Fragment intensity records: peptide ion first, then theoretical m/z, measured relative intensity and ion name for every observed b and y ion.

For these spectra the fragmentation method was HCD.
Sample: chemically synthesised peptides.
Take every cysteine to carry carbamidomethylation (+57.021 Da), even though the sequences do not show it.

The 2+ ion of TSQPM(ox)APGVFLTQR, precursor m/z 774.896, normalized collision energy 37
[
[917.52, 999] y(8)
[988.56, 420] y(9)
[664.38, 150] y(5)
[1232.65, 120] y(11)
[820.47, 110] y(7)
[175.12, 90] y(1)
[459.26, 90] y(8)++
[404.23, 70] y(3)
[517.31, 70] y(4)
[616.83, 70] y(11)++
[1135.59, 50] y(10)
[763.45, 40] y(6)
[189.09, 30] b(2)
[303.18, 30] y(2)
[494.78, 20] y(9)++
[414.20, 10] b(4)
]

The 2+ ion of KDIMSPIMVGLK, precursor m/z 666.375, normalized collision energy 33
[
[975.54, 999] y(9)
[844.50, 986] y(8)
[757.46, 936] y(7)
[1203.65, 746] y(11)
[317.22, 518] y(3)
[1088.62, 518] y(10)
[244.13, 455] b(2)
[147.11, 443] y(1)
[416.29, 405] y(4)
[547.33, 379] y(5)
[357.21, 341] b(3)
[488.25, 202] b(4)
[1072.55, 202] b(10)
[260.20, 190] y(2)
[916.46, 190] b(8)
[785.42, 89] b(7)
[1185.64, 63] b(11)
[575.29, 51] b(5)
]

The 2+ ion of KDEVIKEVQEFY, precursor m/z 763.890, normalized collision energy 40
[
[585.32, 999] b(5)
[182.08, 956] y(1)
[244.13, 808] b(2)
[472.24, 659] b(4)
[329.15, 574] y(2)
[373.17, 489] b(3)
[357.21, 298] b(6)++
[842.46, 255] b(7)
[713.42, 149] b(6)
[941.53, 149] b(8)
[421.73, 106] b(7)++
[528.27, 43] y(8)++
[1069.59, 43] b(9)
]

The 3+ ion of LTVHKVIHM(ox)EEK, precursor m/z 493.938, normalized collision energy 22
[
[633.34, 999] y(10)++
[583.80, 444] y(9)++
[683.86, 444] y(11)++
[602.83, 333] b(10)++
[215.14, 222] b(2)
[667.35, 222] b(11)++
[276.16, 111] y(2)
]

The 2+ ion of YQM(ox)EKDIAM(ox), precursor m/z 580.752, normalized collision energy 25
[
[869.37, 999] y(7)
[166.05, 779] y(1)
[292.13, 629] b(2)
[995.45, 549] b(8)
[237.09, 509] y(2)
[924.41, 380] b(7)
[499.22, 240] y(8)++
[722.34, 220] y(6)
[811.33, 120] b(6)
[593.30, 100] y(5)
[439.16, 90] b(3)
[568.21, 80] b(4)
[498.23, 70] b(8)++
[350.17, 30] y(3)
[435.19, 30] y(7)++
[997.43, 30] y(8)
[462.71, 20] b(7)++
[465.20, 20] y(4)
[696.30, 20] b(5)
]

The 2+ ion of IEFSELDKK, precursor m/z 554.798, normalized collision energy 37
[
[243.13, 999] b(2)
[275.21, 779] y(2)
[866.46, 669] y(7)
[719.39, 400] y(6)
[390.23, 290] y(3)
[995.50, 280] y(8)
[503.32, 240] y(4)
[147.11, 150] y(1)
[632.36, 130] y(5)
[477.23, 80] b(4)
[433.73, 70] y(7)++
[360.20, 30] y(6)++
[498.26, 20] y(8)++
[606.28, 20] b(5)
]

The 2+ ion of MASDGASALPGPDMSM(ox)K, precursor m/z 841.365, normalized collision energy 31
[
[878.37, 999] y(8)
[991.46, 140] y(9)
[1149.53, 130] y(11)
[512.22, 70] y(4)
[781.32, 70] y(7)
[1062.50, 70] y(10)
[203.08, 60] b(2)
[724.30, 50] y(6)
[533.20, 40] b(6)
[691.27, 40] b(8)
[290.12, 30] b(3)
[405.14, 30] b(4)
[1277.59, 30] y(13)
[147.11, 20] y(1)
[462.17, 20] b(5)
[620.23, 20] b(7)
[804.36, 20] b(9)
[1220.56, 20] y(12)
]

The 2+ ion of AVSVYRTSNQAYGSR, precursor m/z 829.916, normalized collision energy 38
[
[983.45, 999] y(9)
[171.11, 859] b(2)
[258.14, 819] b(3)
[175.12, 719] y(1)
[882.41, 470] y(8)
[1177.60, 360] b(11)
[553.27, 340] y(5)
[482.24, 250] y(4)
[319.17, 230] y(3)
[1106.56, 230] b(10)
[795.37, 210] y(7)
[676.38, 200] b(6)
[681.33, 200] y(6)
[978.50, 180] b(9)
[1340.66, 140] b(12)
[357.21, 130] b(4)
[701.35, 110] y(12)++
[651.81, 100] y(11)++
[262.15, 80] y(2)
[553.78, 70] b(10)++
[744.86, 70] y(13)++
[1397.68, 70] b(13)
[1484.71, 60] b(14)
[570.28, 50] y(10)++
]

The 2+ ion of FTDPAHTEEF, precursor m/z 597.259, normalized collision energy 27
[
[166.09, 999] y(1)
[830.37, 779] y(7)
[945.39, 669] y(8)
[249.12, 450] b(2)
[1028.43, 300] b(9)
[1046.44, 260] y(9)
[662.28, 160] y(5)
[899.39, 130] b(8)
[364.15, 120] b(3)
[733.32, 60] y(6)
[295.13, 40] y(2)
[669.30, 40] b(6)
[415.69, 30] y(7)++
]

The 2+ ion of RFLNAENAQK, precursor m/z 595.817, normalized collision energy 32
[
[916.46, 999] b(8)
[845.43, 879] b(7)
[731.38, 859] b(6)
[1044.52, 699] b(9)
[147.11, 460] y(1)
[602.34, 390] b(5)
[458.74, 330] b(8)++
[531.30, 240] b(4)
[275.17, 190] y(2)
[346.21, 160] y(3)
[423.22, 160] b(7)++
[460.25, 160] y(4)
[417.26, 150] b(3)
[366.20, 90] b(6)++
[1034.53, 60] y(9)
[304.18, 50] b(2)
[774.37, 50] y(7)
[301.67, 40] b(5)++
[589.29, 40] y(5)
[660.33, 40] y(6)
[887.46, 30] y(8)
[522.76, 10] b(9)++
]

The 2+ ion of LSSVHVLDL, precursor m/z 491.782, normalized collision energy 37
[
[201.12, 999] b(2)
[524.28, 869] b(5)
[132.10, 849] y(1)
[623.35, 759] b(6)
[247.13, 629] y(2)
[596.34, 480] y(5)
[869.47, 200] y(8)
[851.46, 160] b(8)
[782.44, 90] y(7)
[262.64, 70] b(5)++
[288.16, 70] b(3)
[736.44, 60] b(7)
[387.22, 50] b(4)
[360.21, 40] y(3)
[695.41, 40] y(6)
[459.28, 20] y(4)
]

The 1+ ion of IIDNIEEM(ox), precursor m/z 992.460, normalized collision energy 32
[
[456.25, 999] b(4)
[166.05, 519] y(1)
[227.18, 440] b(2)
[569.33, 370] b(5)
[342.20, 300] b(3)
[295.10, 250] y(2)
[698.37, 80] b(6)
[424.14, 70] y(3)
]